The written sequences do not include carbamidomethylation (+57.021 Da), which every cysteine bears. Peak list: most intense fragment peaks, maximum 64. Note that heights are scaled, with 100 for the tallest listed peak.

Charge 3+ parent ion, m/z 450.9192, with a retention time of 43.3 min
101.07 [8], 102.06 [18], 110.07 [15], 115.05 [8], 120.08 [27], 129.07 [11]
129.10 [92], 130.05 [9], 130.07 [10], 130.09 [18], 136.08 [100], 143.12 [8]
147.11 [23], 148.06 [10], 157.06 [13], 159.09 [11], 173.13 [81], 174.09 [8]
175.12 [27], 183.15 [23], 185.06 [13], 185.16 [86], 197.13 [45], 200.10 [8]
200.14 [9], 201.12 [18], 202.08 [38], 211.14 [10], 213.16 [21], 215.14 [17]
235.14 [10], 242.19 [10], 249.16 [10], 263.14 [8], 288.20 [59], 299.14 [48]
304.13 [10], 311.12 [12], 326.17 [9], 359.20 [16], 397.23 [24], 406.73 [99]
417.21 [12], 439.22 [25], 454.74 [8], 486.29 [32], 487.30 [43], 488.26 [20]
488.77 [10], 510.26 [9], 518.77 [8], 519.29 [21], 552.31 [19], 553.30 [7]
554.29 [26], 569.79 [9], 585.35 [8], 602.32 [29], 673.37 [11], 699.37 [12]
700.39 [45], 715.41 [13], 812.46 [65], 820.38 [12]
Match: LVYYPLDKPSR, 99%
Mods: none
Chemical formula: C64H99N15O17
Matched intensity: 34%
Bond coverage: 7 of 10
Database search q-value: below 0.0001
Taxon: Nasonia vitripennis
Observed mass: 1349.736 Da
Order not shown by the fragments: L1-V2, P9-S10
Annotation: 136.08 (imm. Y), 406.73 (y7^2+), 185.16 (a2), 812.46 (y7), 487.30 (y4), 602.32 (y5), 175.12 (y1), 213.16 (b2), 359.20 (y3), 715.41 (y6), 235.14 (y4-H2O^2+), 326.17 (int(PLD)), 569.79 (y9^2+)

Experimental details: Taxon: Nasonia vitripennis. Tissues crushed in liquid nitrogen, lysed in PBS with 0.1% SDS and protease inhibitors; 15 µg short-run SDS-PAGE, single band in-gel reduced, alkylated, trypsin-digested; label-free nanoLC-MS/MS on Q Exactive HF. Digestion: trypsin. Note that the instrument was Q Exactive HF.